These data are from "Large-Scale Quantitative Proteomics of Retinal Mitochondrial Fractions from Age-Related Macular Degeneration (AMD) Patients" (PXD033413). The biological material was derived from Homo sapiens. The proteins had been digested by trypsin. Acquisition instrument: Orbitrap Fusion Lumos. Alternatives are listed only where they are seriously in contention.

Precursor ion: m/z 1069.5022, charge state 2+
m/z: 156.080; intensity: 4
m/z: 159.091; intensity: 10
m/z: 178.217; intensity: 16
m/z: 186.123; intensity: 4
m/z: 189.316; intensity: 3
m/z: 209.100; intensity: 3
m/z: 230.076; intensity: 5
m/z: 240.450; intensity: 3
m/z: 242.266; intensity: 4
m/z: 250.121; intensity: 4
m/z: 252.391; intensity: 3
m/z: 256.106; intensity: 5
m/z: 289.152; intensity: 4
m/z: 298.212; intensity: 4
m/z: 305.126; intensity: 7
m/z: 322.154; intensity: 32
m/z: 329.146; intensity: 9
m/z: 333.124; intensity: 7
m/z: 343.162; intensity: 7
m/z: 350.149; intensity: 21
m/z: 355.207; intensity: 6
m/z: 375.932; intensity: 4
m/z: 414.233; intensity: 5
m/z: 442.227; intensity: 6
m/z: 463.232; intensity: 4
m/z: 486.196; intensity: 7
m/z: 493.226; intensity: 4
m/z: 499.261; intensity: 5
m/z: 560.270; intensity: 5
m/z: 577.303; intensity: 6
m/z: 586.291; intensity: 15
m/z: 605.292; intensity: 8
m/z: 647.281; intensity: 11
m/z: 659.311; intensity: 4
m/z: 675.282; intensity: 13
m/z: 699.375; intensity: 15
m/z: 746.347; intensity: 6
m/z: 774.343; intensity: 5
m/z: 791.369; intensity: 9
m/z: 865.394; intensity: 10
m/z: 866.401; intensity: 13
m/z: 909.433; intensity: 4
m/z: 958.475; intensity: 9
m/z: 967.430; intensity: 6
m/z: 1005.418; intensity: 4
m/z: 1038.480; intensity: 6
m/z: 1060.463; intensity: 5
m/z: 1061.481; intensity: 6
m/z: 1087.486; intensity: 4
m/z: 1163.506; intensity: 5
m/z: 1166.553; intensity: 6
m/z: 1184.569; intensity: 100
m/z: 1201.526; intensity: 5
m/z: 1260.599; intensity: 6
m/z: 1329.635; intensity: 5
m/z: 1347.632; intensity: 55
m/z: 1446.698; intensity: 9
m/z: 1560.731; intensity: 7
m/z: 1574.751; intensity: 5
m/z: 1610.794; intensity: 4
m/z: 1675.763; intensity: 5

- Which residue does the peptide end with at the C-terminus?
  Lysine, K.

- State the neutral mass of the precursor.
  That works out to 2136.990 Da: (m/z − 1.00728) × 2.

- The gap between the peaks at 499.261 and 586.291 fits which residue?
  Subtraction gives 87.030, which matches the residue mass of serine (S) (87.032).

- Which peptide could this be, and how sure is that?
  WYLDNVYPEMQISGSHAK
Conf.: 99%
Other candidates: -

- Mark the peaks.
  y3	355.207
y5	499.261
y6	586.291
y7	699.375
y9	958.475
y11	1184.569
y12	1347.632
y13	1446.698
y14	1560.731
y15	1675.763
b2	350.149
b3	463.232
b6	791.369
y11-H2O	1166.553
b6-NH3	774.343
b9-NH3	1163.506
a2	322.154
int DN	230.076
int DNV	329.146
int LDN	343.162
int LDNV	442.227
imm(W)	159.091

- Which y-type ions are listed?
  y3, y5, y6, y7, y9, y11, y12, y13, y14 and y15.

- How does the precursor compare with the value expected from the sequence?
  Theoretical m/z 1069.5042; mass error -1.9 ppm.